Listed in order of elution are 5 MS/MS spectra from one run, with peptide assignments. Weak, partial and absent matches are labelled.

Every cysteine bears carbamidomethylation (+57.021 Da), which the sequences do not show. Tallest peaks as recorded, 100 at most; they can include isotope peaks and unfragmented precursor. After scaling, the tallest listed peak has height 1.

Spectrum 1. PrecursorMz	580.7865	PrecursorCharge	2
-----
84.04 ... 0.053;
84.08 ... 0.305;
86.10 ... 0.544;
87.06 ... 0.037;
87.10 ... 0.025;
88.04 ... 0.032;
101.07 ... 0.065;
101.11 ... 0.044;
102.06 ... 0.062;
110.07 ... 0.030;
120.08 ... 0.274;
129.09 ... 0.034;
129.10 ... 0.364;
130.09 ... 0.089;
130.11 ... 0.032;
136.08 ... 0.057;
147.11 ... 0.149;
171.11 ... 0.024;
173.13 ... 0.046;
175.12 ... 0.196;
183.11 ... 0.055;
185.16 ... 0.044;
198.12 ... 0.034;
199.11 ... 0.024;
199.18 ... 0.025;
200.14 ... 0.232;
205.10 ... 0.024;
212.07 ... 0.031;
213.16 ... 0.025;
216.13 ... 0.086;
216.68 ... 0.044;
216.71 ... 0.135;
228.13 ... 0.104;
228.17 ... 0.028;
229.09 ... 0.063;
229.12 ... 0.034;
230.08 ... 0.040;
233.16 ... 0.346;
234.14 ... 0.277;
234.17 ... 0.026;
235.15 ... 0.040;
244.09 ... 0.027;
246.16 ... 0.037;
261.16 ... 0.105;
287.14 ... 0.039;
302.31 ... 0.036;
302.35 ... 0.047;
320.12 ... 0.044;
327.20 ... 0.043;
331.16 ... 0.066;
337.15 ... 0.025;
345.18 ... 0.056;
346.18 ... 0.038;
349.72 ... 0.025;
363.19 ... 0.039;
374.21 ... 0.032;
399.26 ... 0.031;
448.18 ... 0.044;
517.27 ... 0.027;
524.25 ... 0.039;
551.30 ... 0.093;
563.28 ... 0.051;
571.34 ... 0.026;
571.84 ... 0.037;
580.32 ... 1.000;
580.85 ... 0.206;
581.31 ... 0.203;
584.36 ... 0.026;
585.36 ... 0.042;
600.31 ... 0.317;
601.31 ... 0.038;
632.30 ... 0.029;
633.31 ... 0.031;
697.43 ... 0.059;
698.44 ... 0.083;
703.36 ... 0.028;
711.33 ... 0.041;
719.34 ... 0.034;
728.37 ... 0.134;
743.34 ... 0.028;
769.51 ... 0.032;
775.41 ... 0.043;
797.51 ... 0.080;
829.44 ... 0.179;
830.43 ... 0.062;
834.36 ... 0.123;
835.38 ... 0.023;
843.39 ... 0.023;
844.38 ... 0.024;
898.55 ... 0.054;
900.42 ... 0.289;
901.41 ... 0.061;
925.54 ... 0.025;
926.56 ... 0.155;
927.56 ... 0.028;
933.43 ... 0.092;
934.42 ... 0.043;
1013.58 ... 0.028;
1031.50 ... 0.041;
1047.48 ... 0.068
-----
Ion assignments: 175.12 (y1 +R) | 246.16 (y2 +A) | 374.21 (y3 +Q) | 600.31 (y5 +PE) | 728.37 (y6 +Q) | 843.39 (y7 +D) | 900.42 (y8 +G) | 1047.48 (y9 +F) | 524.25 (y9^2) | 261.16 (b2 +IF) | 711.33 (y6-17) | 233.16 (a2) | 320.12 (FGD internal) | 84.04 (Imm-E-18) | 86.10 (Imm-L/I) | 88.04 (Imm-D) | 101.07 (Imm-Q) | 102.06 (Imm-E) | 120.08 (Imm-F) | 87.10 (Imm-L/I isotope) | 234.17 (a2 isotope) | 601.31 (y5 isotope) | 901.41 (y8 isotope)
Matches:
- IFGDQPEQAR (very likely, 95%)
Mods: none | Error: -3.2 ppm | Intensity explained: 32% | Bond coverage: 8 of 9 | Precursor neutral mass: 1159.558 Da
Likely also present: NLVDSDAEAAR, 2+, precursor 580.78. Ions: 228.13 (b2) | 327.20 (b3) | 517.27 (y5) | 632.30 (y6) | 719.34 (y7) | 834.36 (y8) | 933.43 (y9)

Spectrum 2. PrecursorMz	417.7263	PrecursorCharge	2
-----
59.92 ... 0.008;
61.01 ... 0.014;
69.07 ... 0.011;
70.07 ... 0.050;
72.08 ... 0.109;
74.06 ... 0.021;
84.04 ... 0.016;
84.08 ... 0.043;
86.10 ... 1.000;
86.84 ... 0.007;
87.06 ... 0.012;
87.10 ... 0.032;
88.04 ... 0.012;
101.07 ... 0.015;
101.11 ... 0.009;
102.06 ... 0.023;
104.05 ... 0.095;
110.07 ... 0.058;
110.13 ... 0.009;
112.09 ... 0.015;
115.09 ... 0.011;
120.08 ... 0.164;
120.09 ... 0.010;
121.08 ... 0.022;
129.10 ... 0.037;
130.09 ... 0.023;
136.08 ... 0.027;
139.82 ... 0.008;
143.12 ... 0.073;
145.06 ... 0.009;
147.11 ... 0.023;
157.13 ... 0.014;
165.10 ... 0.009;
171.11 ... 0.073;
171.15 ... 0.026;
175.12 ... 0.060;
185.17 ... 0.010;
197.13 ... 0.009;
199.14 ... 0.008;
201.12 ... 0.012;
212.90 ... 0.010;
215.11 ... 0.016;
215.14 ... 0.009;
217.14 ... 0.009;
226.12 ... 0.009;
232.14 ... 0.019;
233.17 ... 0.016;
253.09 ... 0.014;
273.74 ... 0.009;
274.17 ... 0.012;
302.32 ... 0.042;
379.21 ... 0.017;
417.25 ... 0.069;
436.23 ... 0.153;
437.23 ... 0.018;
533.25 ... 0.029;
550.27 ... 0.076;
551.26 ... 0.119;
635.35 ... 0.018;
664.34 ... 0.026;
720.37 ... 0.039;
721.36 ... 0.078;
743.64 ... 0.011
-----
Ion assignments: none made
Matches: no confident match
Precursor neutral mass: 833.438 Da

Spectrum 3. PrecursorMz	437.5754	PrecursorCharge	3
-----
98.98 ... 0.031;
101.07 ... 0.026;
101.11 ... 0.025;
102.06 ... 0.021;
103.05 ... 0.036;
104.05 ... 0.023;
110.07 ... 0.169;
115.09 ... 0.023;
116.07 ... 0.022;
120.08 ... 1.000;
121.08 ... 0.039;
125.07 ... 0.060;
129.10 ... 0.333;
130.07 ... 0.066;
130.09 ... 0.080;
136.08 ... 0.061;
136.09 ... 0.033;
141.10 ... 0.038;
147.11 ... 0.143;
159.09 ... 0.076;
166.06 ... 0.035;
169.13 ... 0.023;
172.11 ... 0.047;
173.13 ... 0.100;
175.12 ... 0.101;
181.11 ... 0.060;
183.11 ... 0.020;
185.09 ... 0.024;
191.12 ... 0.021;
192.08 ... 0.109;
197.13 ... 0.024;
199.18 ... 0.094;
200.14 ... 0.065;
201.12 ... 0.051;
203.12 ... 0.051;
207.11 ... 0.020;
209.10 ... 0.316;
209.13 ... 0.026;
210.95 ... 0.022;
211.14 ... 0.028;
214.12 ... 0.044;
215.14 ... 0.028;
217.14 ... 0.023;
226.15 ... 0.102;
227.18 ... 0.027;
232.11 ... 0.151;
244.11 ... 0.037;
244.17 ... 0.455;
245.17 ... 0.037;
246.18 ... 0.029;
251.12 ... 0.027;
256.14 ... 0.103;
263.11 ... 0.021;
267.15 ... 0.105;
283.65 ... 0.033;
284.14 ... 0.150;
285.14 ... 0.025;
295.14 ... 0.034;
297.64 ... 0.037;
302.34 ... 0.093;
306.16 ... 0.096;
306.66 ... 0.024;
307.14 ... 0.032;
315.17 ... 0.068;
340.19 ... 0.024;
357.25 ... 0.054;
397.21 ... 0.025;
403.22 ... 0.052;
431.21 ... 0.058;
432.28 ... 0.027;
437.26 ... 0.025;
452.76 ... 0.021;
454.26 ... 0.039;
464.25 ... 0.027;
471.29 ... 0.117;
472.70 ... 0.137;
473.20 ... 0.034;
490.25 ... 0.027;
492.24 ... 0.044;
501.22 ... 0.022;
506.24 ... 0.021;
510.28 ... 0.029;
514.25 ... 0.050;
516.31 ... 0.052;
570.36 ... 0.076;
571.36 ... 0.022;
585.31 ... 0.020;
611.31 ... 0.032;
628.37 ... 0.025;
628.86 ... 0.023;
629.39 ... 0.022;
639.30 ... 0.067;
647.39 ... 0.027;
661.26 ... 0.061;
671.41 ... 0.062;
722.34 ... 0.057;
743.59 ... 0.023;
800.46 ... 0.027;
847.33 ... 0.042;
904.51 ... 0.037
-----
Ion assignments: 147.11 (y1 +K) | 244.17 (y2 +P) | 357.25 (y3 +L) | 471.29 (y4 +N) | 570.36 (y5 +V) | 671.41 (y6 +T) | 209.10 (b2 +AH) | 306.16 (b3 +P) | 492.24 (b4 +W) | 639.30 (b5 +F) | 129.10 (y1-18) | 130.09 (y1-17) | 226.15 (y2-18) | 454.26 (y4-17) | 800.46 (y7-18) | 722.34 (b6-18) | 181.11 (a2) | 611.31 (a5) | 173.13 (TV-28 internal) | 183.11 (TV-18 internal) | 201.12 (TV internal) | 211.14 (LP internal) | 214.12 (VN internal) | 256.14 (PW-28 internal) | 284.14 (PW internal) | 315.17 (TVN internal) | 431.21 (PWF internal) | 101.11 (Imm-K) | 110.07 (Imm-H) | 120.08 (Imm-F) | 159.09 (Imm-W) | 121.08 (Imm-F isotope) | 245.17 (y2 isotope) | 285.14 (PW internal isotope)
Matches:
- AHPWFTVNLPK isolated at M+1 (very likely, 90%)
Mods: none | Intensity explained: 61% | Bond coverage: 9 of 10 | Precursor neutral mass: 1309.704 Da (M+1 peak)

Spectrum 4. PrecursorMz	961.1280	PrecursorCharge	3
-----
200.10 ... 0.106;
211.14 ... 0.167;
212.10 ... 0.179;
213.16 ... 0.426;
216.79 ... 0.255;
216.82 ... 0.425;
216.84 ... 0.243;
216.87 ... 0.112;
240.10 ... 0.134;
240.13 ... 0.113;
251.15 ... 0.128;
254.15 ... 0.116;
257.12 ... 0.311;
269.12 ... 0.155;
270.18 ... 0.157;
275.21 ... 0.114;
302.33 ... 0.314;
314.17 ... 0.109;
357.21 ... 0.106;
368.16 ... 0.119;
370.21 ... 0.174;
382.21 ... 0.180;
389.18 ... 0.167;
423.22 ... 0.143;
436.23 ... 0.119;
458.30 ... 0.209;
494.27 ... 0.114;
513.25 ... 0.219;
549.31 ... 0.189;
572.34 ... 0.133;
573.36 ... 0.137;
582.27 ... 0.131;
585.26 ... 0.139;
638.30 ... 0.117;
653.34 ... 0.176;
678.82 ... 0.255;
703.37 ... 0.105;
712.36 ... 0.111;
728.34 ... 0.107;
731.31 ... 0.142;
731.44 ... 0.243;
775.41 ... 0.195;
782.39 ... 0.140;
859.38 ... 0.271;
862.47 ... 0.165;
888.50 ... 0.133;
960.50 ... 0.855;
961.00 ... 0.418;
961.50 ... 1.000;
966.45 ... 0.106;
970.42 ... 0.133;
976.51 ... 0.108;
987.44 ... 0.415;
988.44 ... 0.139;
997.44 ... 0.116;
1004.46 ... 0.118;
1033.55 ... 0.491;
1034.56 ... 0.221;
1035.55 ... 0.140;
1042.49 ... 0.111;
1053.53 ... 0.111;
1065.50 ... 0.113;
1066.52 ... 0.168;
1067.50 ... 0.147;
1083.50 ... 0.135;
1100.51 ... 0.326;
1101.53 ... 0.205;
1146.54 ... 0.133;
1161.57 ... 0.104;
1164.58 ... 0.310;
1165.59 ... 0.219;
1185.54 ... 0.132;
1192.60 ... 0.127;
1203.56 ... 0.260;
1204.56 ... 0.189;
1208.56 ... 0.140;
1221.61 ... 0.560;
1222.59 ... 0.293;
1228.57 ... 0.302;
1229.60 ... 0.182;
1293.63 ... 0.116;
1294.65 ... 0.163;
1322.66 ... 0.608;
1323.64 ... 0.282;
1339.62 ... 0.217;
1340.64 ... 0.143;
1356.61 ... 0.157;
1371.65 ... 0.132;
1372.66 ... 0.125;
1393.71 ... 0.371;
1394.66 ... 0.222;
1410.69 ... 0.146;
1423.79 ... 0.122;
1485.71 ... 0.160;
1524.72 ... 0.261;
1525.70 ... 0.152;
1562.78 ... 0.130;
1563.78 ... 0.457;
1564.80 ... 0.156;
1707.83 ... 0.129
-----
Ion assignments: none made
Matches: no confident match
Precursor neutral mass: 2880.362 Da

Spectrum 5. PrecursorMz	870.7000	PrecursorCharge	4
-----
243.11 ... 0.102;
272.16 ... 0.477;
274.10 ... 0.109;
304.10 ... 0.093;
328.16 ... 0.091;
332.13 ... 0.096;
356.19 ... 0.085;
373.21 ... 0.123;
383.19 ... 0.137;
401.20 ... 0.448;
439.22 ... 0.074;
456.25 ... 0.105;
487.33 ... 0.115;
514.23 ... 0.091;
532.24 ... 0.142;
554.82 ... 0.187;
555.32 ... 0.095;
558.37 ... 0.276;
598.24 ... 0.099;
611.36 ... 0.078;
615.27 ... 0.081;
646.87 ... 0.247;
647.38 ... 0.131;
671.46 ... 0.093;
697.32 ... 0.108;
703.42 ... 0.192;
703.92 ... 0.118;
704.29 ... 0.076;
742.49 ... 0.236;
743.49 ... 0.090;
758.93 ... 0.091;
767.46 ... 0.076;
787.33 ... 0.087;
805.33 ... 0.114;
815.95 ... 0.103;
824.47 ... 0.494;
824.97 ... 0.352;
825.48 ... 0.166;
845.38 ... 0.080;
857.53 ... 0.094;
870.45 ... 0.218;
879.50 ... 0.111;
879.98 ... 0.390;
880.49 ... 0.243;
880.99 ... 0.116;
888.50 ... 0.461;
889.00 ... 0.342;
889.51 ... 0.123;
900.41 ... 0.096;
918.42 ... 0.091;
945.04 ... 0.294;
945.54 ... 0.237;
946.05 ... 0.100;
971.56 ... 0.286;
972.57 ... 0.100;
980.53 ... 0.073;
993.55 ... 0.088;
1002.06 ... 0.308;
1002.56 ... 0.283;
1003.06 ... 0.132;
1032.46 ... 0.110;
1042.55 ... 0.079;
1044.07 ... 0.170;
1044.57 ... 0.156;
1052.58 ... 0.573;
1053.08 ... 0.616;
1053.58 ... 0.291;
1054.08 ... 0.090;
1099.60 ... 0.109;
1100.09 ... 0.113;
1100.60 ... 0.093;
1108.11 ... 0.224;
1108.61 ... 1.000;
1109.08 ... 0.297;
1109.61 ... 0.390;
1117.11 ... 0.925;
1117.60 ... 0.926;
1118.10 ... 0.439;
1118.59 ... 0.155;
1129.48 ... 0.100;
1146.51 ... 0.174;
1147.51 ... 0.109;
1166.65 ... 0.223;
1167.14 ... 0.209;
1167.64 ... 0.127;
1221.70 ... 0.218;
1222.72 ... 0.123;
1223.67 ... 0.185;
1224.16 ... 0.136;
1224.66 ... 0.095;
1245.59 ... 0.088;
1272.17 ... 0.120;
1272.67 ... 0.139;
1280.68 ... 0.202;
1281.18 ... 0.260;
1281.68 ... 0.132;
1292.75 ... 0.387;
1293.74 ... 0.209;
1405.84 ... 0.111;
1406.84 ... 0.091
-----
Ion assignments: 487.33 (y4) | 558.37 (y5 +A) | 671.46 (y6 +I) | 742.49 (y7 +A) | 857.53 (y8 +D) | 971.56 (y9 +N) | 1108.61 (y10 +H) | 554.82 (y10^2) | 1221.70 (y11 +I) | 611.36 (y11^2) | 1292.75 (y12 +A) | 646.87 (y12^2) | 1405.84 (y13 +I) | 703.42 (y13^2) | 824.47 (y15^2 +NQ) | 888.50 (y16^2 +Q) | 945.04 (y17^2 +L) | 1002.06 (y18^2 +N) | 1052.58 (y19^2 +T) | 1117.11 (y20^2 +E) | 1166.65 (y21^2 +V) | 1223.67 (y22^2 +N) | 272.16 (b3 +SLA) | 401.20 (b4 +E) | 532.24 (b5 +M) | 704.29 (b7 +GD) | 805.33 (b8 +T) | 918.42 (b9 +L) | 758.93 (y14-17^2) | 815.95 (y15-17^2) | 879.50 (y16-18^2) | 879.98 (y16-17^2) | 993.55 (y18-17^2) | 1044.07 (y19-17^2) | 1272.17 (y23-18^2) | 383.19 (b4-18) | 514.23 (b5-18) | 787.33 (b8-18) | 900.41 (b9-18) | 1129.48 (b11-18) | 373.21 (a4) | 870.45 (precursor^4) | 243.11 (QN internal) | 274.10 (GDT internal) | 304.10 (MGD internal) | 332.13 (AEM internal) | 356.19 (NLQ internal) | 555.32 (y10^2 isotope) | 647.38 (y12^2 isotope) | 703.92 (y13^2 isotope) | 743.49 (y7 isotope) | 824.97 (y15^2 isotope) | 825.48 (y15^2 2nd isotope) | 880.49 (y16-17^2 isotope) | 880.99 (y16-17^2 2nd isotope) | 889.00 (y16^2 isotope) | 889.51 (y16^2 2nd isotope) | 945.54 (y17^2 isotope) | 946.05 (y17^2 2nd isotope) | 972.57 (y9 isotope) | 1002.56 (y18^2 isotope) | 1003.06 (y18^2 2nd isotope) | 1044.57 (y19-17^2 isotope) | 1053.08 (y19^2 isotope) | 1053.58 (y19^2 2nd isotope) | 1054.08 (y19^2 3rd isotope) | 1109.61 (y10 isotope) | 1117.60 (y20^2 isotope) | 1118.10 (y20^2 2nd isotope) | 1118.59 (y20^2 3rd isotope) | 1272.67 (y23-18^2 isotope) | 1293.74 (y12 isotope) | 1406.84 (y13 isotope)
Matches:
- SLAEMGDTLDNVETNLQNQIAIHNDAIAALRK isolated at M+1 (very likely, 90%)
Mods: none | Intensity explained: 83% | Bond coverage: 24 of 31 | Precursor neutral mass: 3478.771 Da (M+1 peak)

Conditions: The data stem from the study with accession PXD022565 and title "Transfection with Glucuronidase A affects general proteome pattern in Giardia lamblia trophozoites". The sample originates from Giardia duodenalis assemblage B. Proteins were proteolysed with trypsin. Spectra from Q Exactive HF, fragmentation method HCD.